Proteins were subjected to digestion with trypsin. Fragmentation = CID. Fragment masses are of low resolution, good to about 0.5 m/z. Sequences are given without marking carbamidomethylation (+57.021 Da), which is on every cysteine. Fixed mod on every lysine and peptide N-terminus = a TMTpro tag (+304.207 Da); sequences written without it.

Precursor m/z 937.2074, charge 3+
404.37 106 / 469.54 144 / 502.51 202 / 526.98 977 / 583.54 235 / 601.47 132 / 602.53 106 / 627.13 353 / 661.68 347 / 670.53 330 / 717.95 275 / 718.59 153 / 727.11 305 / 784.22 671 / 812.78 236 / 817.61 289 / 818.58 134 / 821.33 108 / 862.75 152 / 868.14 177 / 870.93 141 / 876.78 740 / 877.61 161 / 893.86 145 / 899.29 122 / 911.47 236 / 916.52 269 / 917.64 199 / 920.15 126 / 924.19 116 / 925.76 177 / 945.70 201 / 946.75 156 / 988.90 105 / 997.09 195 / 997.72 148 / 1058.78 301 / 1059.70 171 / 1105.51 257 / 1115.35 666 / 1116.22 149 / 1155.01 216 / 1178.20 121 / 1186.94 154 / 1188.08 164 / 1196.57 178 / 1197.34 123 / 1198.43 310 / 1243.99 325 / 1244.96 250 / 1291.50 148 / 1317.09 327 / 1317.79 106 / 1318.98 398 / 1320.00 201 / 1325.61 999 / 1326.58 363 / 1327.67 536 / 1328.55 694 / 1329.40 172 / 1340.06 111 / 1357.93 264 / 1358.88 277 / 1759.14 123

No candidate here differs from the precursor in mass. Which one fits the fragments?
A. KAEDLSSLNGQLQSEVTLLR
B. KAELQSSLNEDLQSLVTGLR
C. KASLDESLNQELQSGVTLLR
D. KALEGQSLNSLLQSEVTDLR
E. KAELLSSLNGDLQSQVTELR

Pick A, KAEDLSSLNGQLQSEVTLLR. Matched ions (b and y): 23 for A, 3 for B, 14 for C, 5 for D and 5 for E.

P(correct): 0.99
Ion assignments: 469.54 b3^2+; 502.51 y4; 526.98 b4^2+; 583.54 b5^2+ or y5-H2O; 601.47 y5; 627.13 b6^2+; 670.53 b7^2+; 727.11 b8^2+; 784.22 b9^2+; 812.78 b10^2+; 817.61 y7; 818.58 y7 M+1; 876.78 b11^2+; 924.19 b12-H2O^2+; 945.70 y8; 997.09 b13^2+; 1058.78 y9; 1059.70 y9 M+1; 1105.51 b15^2+; 1155.01 b16^2+; 1186.94 y10; 1196.57 b17-H2O^2+; 1243.99 y11; 1244.96 y11 M+1; 1340.06 b7; 1357.93 y12; 1358.88 y12 M+1